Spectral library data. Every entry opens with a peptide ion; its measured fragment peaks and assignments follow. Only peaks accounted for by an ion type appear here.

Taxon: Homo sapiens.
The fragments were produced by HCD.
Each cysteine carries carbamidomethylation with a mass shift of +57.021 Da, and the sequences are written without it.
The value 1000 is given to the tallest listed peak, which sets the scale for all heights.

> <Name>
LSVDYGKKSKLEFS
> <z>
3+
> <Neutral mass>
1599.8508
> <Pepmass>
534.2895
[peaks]
[102.055,127] immonium E
[106.050,158] y1
[120.080,583] immonium F
[136.075,554] immonium Y
[159.112,536] SV-CO internal
[173.128,652] a2
[183.112,45] b2-H2O
[186.123,152] GK internal
[187.107,339] SV internal
[201.123,422] b2
[215.102,102] VD internal
[215.138,139] LE-CO internal
[243.134,94] LE internal
[249.123,51] EF-CO internal
[253.117,384] y2
[259.107,42] EF-H2O internal
[277.116,45] EF internal
[302.134,319] SVD internal
[477.279,707] YGKK internal
[512.292,98] y9^2+
[584.819,83] y10-H2O^2+
[593.825,527] y10^2+
[642.829,49] y11-NH3^2+
[651.337,310] y11^2+
[691.865,327] y12-H2O^2+
[700.871,403] y12^2+
[710.362,44] y6
[735.381,88] y13-H2O^2+
[735.885,93] y13-H2O^2+ isotope
[744.388,1000] y13^2+
[838.460,140] y7
Confidence in the match: 99%

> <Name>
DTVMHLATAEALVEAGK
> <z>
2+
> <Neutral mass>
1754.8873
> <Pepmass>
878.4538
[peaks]
[110.072,265] immonium H
[129.103,127] y1-H2O
[130.086,45] y1-NH3
[147.113,138] y1
[186.124,70] y2-H2O
[199.072,43] b2-H2O
[204.135,328] y2
[217.082,76] b2
[229.119,44] VE internal
[241.113,68] MH-CO internal
[251.150,160] HL internal
[269.107,157] MH internal
[275.172,432] y3
[298.141,416] b3-H2O
[316.152,309] b3
[382.192,94] MHL internal
[386.204,164] y4-H2O
[404.215,461] y4
[447.192,58] b4
[503.284,269] y5
[535.255,109] b10^2+
[556.256,337] a5
[561.766,57] b11-H2O^2+
[566.241,47] b5-H2O
[570.774,184] b11^2+
[584.251,713] b5
[616.368,105] y6
[627.316,94] b12^2+
[646.355,47] y13-H2O^2+
[655.362,503] y13^2+
[669.341,165] a6
[687.405,158] y7
[697.335,631] b6
[720.881,245] y14^2+
[768.373,305] b7
[770.415,49] y15^2+
[816.448,147] y8
[820.937,102] y16^2+
[851.412,84] b8-H2O
[869.440,298] precursor-H2O^2+
[887.485,228] y9
[922.446,121] b9-H2O
[940.457,77] b9
[988.535,411] y10
[1059.571,1000] y11
[1069.503,207] b10
[1140.538,505] b11
[1172.656,613] y12
[1253.620,293] b12
[1309.715,339] y13
[1352.688,165] b13
[1440.767,83] y14
[1481.724,121] b14
[1552.762,44] b15
Confidence in the match: 99%

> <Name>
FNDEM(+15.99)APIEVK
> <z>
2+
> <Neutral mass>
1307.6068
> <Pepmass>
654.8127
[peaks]
[102.055,193] immonium E
[120.081,1000] immonium F
[129.102,447] y1-H2O
[130.086,232] y1-NH3
[147.113,347] y1
[230.078,37] ND internal
[234.124,43] a2
[243.135,57] IE internal
[245.094,54] b2-NH3
[246.182,133] y2
[262.119,218] b2
[340.187,128] PIE internal
[357.215,85] y3-H2O
[360.121,53] b3-NH3
[375.224,97] y3
[377.145,132] b3
[392.113,34] DEM(+15.99) internal
[439.252,35] PIEV internal
[585.362,326] y5
[739.437,37] y7-CH4SO
[803.433,141] y7
[932.475,101] y8
[983.502,139] y9-CH4SO
Confidence in the match: 99%